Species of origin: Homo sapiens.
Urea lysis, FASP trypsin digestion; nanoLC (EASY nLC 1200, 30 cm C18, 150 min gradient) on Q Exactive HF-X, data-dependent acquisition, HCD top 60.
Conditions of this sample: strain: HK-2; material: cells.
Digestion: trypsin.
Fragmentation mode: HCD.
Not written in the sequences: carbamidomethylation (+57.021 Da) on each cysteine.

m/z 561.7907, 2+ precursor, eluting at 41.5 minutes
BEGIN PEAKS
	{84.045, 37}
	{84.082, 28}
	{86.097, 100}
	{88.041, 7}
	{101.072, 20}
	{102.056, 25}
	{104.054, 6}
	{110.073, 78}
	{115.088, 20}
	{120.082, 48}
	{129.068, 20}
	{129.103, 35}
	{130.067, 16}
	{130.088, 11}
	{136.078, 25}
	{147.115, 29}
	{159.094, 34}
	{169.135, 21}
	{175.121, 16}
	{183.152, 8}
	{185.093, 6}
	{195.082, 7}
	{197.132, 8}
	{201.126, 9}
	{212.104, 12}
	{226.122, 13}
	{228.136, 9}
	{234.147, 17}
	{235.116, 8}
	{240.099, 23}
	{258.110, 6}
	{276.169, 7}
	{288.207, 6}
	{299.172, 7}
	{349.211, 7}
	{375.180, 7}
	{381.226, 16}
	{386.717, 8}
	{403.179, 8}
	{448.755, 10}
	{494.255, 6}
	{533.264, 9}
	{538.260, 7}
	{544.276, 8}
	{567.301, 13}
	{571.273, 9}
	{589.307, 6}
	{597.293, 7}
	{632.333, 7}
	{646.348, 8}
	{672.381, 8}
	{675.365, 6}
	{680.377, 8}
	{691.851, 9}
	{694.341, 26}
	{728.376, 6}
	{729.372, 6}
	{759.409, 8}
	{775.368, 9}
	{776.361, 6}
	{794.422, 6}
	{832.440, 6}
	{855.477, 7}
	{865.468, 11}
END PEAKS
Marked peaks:
147.12  y1 +K
234.15  y2 +S
567.30  y4 +WF
680.38  y5 +L
794.42  y6 +N
865.47  y7 +A
258.11  b2 +EQ
129.10  y1-H2O
130.09  y1-NH3
240.10  b2-H2O
538.26  b5-H2O
102.06  a1
299.17  internal ANL
84.05  imm. E-H2O
84.08  imm. K-NH3
86.10  imm. L/I
101.07  imm. Q
120.08  imm. F
159.09  imm. W
Candidates:
1) EQANLWFSK (very high)
Modifications: none
Molecular formula: C52H75N13O15
Backbone bonds with an ion: 6 of 8
Taxon: Homo sapiens
Precursor neutral mass: 1121.567 Da
Peptide ends: one end was not made by the enzyme